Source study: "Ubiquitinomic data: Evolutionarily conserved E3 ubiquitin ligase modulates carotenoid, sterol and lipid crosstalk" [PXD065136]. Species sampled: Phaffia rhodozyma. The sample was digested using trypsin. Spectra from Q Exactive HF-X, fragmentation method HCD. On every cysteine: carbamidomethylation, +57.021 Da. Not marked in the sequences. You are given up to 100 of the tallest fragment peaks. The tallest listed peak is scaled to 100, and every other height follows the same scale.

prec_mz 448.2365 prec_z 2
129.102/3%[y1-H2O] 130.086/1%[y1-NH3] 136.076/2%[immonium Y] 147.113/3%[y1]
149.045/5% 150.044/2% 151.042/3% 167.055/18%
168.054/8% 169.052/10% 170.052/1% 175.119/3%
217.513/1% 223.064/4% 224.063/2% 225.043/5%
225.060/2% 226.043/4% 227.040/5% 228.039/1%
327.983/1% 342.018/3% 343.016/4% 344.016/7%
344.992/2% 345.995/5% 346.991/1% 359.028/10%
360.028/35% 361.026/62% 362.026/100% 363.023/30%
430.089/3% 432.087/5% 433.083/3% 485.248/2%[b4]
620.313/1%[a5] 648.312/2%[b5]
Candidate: RAEQYTK (very likely)
Chemical formula: C38H62N12O13 | Calculated mass: 894.4559 Da | Matched intensity: 4% | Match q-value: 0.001 | Species: Phaffia rhodozyma | Order not shown by the fragments: R1-Q4